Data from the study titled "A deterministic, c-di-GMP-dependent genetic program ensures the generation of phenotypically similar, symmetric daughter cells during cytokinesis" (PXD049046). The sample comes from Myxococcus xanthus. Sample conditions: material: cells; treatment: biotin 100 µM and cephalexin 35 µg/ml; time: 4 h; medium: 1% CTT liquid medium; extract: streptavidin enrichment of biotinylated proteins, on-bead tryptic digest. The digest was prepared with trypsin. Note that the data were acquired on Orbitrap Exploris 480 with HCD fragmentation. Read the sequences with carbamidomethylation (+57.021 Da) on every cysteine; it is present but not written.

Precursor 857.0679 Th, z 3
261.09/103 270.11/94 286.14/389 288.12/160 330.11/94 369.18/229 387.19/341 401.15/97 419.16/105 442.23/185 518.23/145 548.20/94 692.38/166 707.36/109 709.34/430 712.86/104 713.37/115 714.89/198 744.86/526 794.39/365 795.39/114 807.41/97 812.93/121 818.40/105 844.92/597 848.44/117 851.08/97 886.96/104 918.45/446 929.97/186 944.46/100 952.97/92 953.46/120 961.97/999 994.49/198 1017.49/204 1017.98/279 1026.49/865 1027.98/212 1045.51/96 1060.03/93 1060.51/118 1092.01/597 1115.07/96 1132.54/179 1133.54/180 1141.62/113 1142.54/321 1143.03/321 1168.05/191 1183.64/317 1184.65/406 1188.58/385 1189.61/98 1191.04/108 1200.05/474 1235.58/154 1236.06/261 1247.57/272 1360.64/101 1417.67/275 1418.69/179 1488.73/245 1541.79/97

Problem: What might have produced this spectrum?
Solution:
#1 VADTMESFTVAGIDSTHDEM[Oxidation]LRK (very high, 99%)

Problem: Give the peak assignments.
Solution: 961.97 (y17++) | 1026.49 (y18++) | 844.92 (y15++) | 1092.01 (y19++) | 744.86 (y13++) | 1200.05 (y21++) | 918.45 (y16++) | 709.34 (y12++) | 286.14 (b3) | 794.39 (y14++) | 387.19 (b4) | 1142.54 (y20++) | 1017.98 (y18-NH3++) | 1417.67 (y12) | 1247.57 (y10) | 1488.73 (y13) | 369.18 (b4-H2O) | 1017.49 (y18-H2O++) | 994.49 (y18-CH4SO++) | 1168.05 (y21-CH4SO++) | 929.97 (y17-CH4SO++) | 1133.54 (y20-H2O++) | 1132.54 (y9) | 692.38 (y5) | 288.12 (internal ADT) | 1235.58 (y22++) | 518.23 (b5) | 953.46 (y17-NH3++) | 713.37 (y13-CH4SO++ M+1) | 1191.04 (y21-H2O++) | 419.16 (internal ADTM) | 712.86 (y13-CH4SO++) | 261.09 (internal ME) | 1360.64 (y11) | 944.46 (y7) | 851.08 (precursor-H2O+++) | 807.41 (y6) | 1045.51 (y8) | 270.11 (internal ADT-H2O) | 952.97 (y17-H2O++)